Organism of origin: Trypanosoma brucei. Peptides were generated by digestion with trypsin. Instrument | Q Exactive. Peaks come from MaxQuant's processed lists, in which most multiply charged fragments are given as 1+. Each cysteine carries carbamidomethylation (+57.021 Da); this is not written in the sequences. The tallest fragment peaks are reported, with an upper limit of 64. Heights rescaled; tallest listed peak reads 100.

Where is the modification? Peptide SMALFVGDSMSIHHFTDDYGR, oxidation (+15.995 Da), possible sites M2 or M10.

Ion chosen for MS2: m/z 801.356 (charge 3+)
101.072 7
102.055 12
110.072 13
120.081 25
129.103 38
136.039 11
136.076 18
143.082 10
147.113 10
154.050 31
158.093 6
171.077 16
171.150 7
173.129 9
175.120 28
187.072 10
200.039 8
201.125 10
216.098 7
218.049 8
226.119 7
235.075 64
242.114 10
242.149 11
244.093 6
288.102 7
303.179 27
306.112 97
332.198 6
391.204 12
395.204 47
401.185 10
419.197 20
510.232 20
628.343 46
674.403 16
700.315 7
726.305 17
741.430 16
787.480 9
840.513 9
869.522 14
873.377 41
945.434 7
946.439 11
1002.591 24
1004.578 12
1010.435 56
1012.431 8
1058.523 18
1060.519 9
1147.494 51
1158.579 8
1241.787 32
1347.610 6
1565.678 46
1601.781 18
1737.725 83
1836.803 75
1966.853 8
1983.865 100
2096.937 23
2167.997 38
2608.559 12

M2 bears the modification, and the peptide is SM[Oxidation]ALFVGDSMSIHHFTDDYGR. ion(s): b3 at 306.112, y15 at 1737.725 and y17 at 1983.865 | fits: M2 | does not fit: M10.

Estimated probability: 0.99
Annotated peaks: 110.07 imm H | 120.08 imm F | 136.08 imm Y | 158.09 y1-NH3 | 171.08 b2-CH4SO | 173.13 internal SI-CO | 175.12 y1 | 201.13 internal SI | 235.08 b2 | 242.11 b3-CH4SO | 288.10 b3-H2O | 306.11 b3 | 332.20 internal ALF | 391.20 a4 | 395.20 y3 | 401.19 b4-H2O | 419.20 b4 | 510.23 y4 | 726.31 y6 | 873.38 y7 | 1010.44 y8 | 1147.49 y9 | 1347.61 y11 | 1565.68 y13 | 1737.73 y15 | 1836.80 y16 | 1966.85 y17-NH3 | 1983.87 y17 | 2096.94 y18 | 2168.00 y19